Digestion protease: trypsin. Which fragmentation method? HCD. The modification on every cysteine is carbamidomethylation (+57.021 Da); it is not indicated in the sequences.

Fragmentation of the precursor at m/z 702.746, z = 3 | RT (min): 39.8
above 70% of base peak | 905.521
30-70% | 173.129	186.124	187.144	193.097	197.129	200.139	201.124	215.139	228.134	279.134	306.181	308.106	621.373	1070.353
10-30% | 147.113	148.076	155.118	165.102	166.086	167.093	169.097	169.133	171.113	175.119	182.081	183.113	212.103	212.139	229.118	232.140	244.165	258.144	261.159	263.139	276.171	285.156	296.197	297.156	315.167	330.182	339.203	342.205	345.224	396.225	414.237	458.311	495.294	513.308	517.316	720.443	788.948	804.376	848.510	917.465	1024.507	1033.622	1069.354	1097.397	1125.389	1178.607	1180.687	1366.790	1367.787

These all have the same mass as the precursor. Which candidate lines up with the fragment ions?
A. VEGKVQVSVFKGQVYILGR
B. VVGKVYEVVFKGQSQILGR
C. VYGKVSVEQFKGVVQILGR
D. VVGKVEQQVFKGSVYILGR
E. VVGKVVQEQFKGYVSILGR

VEGKVQVSVFKGQVYILGR (A). Matched b and y ions by option: 15 for A, 4 for B, 5 for C, 7 for D and 4 for E.

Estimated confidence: 0.99
Fragment matches: 175.119 -> y1; 232.140 -> y2; 345.224 -> y3; 458.311 -> y4; 621.373 -> y5; 720.443 -> y6; 848.510 -> y7; 905.521 -> y8; 1033.622 -> y9; 517.316 -> y9^2; 1180.687 -> y10; 1366.790 -> y12; 229.118 -> b2; 414.237 -> b4; 513.308 -> b5; 788.948 -> y14-17^2; 396.225 -> b4-18; 495.294 -> b5-18; 201.124 -> a2; 258.144 -> a3; 285.156 -> internal GQV; 297.156 -> internal EGK-18; 315.167 -> internal EGK; 1367.787 -> y12 13C